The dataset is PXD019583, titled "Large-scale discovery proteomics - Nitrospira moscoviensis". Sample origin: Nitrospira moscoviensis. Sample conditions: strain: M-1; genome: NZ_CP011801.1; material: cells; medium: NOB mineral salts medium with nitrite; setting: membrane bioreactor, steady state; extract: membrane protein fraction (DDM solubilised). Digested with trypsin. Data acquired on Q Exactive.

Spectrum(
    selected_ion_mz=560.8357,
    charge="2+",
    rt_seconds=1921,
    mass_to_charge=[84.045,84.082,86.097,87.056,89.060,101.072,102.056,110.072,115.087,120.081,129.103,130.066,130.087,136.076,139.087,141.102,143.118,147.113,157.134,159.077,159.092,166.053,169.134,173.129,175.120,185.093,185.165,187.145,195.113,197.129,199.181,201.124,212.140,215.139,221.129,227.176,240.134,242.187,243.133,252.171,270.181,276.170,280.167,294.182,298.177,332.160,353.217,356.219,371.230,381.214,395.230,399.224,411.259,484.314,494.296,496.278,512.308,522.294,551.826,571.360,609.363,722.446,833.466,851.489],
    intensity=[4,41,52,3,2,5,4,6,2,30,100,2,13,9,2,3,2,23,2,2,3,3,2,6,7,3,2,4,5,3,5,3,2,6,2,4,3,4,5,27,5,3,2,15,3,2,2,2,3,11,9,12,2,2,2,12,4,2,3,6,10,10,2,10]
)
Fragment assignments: 147.113: y1 | 294.182: y2 | 395.230: y3 | 496.278: y4 | 609.363: y5 | 722.446: y6 | 851.489: y7 | 270.181: b2 | 399.224: b3 | 512.308: b4 | 129.103: y1-H2O | 130.087: y1-NH3 | 276.170: y2-H2O | 353.217: y6-NH3^2+ | 252.171: b2-H2O | 381.214: b3-H2O | 494.296: b4-H2O | 242.187: a2 | 371.230: a3 | 484.314: a4 | 551.826: parent-H2O^2+ | 187.145: internal IT-CO | 197.129: internal IT-H2O | 199.181: internal II-CO | 215.139: internal IT | 227.176: internal II | 243.133: internal EI | 356.219: internal EII | 84.045: imm. E-H2O | 84.082: imm. K-NH3 | 86.097: imm. L/I | 102.056: imm. E | 120.081: imm. F
First choice: [Formyl]-LKEIITTFK
Conf.: 90%
Mods: formylation on the N-terminus | Elemental formula: C53H89N11O15 | Calculated mass: 1119.6540 Da | Error: +2.6 ppm | Explained intensity: 82% | Bonds covered: 7 of 8 | Protein match: ATP synthase subunit alpha (atpA, A0A0K2G725) | Location: 489-497 | Order not fixed by the main ion series: L1-K2